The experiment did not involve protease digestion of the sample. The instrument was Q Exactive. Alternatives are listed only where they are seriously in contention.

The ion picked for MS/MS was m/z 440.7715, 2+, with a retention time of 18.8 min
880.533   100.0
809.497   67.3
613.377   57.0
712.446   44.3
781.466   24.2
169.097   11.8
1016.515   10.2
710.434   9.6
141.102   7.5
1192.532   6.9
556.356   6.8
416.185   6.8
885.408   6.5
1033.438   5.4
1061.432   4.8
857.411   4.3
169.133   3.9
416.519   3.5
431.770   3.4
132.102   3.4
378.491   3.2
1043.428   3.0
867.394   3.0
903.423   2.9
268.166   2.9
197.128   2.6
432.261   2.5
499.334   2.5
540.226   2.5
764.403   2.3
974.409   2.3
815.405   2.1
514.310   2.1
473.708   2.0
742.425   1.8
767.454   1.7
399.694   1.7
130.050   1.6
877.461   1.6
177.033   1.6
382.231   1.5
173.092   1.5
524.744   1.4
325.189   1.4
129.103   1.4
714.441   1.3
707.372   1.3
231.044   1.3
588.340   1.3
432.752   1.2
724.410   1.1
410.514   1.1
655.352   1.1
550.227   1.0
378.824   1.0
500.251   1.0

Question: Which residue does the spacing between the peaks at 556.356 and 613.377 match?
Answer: The step is 57.021; glycine (G) has residue mass 57.021 and matches it.

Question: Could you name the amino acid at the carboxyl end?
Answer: V = valine.

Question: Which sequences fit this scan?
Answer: APVGGPKRV
Certainty: 99%

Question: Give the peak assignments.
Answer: 141.102 (a2), 169.097 (b2), 169.133 (int(PV-CO)), 197.128 (int(PV)), 268.166 (b3), 325.189 (b4), 382.231 (b8²⁺), 431.770 (p-H2O²⁺), 432.261 (p-NH3²⁺), 499.334 (y4), 556.356 (y5), 613.377 (y6), 712.446 (y7), 809.497 (y8), 880.533 (p)

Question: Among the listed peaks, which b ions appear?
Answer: b2, b3, b4 and b8.